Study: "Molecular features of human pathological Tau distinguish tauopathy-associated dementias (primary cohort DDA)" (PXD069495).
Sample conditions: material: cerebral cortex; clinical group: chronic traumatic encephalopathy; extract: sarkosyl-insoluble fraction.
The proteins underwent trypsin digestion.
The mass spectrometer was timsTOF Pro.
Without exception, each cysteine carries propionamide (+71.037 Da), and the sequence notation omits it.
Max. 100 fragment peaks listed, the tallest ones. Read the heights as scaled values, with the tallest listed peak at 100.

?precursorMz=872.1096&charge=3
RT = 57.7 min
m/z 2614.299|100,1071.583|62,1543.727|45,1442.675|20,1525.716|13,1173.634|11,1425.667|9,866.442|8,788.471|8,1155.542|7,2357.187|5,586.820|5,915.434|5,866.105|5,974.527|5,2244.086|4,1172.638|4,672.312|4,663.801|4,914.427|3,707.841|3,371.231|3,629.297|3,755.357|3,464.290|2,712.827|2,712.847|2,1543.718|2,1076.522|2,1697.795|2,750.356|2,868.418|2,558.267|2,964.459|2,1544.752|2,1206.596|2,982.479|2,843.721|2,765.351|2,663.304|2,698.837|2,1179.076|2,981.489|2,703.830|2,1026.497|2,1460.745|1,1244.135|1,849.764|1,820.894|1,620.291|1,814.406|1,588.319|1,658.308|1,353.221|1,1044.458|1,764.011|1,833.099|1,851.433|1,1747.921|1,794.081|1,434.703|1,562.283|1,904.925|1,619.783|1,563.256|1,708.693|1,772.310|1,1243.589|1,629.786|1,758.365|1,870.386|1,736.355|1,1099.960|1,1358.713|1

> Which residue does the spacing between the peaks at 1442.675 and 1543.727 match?
Observed difference: 101.052. Matching residue: threonine (T). Residue mass: 101.048.

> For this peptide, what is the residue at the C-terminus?
It is lysine (K).

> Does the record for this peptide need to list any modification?
Negative.

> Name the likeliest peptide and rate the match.
EKIEGCHICTSVTPGEPQVFLGK
Certainty: almost certain

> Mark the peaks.
464.290  y4
788.471  y7
974.527  y9
1071.583  y10
1172.638  y11
586.820  y11^2+
1358.713  y13
2244.086  y20
2357.187  y21
1179.076  y21^2+
371.231  b3
434.703  b7^2+
981.489  b8
1155.542  b9
672.312  b11^2+
1442.675  b12
1543.727  b13
820.894  b14^2+
1697.795  b15
1026.497  b18^2+
353.221  b3-18
964.459  b8-17
619.783  b10-18^2+
663.304  b11-18^2+
663.801  b11-17^2+
1425.667  b12-17
712.827  b12-18^2+
1525.716  b13-18
904.925  b16-18^2+
866.105  precursor-18^3+
866.442  precursor-17^3+
2614.299  precursor

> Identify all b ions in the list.
b3, b7, b8, b9, b11, b12, b13, b14, b15 and b18.

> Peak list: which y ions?
y4, y7, y9, y10, y11, y13, y20 and y21.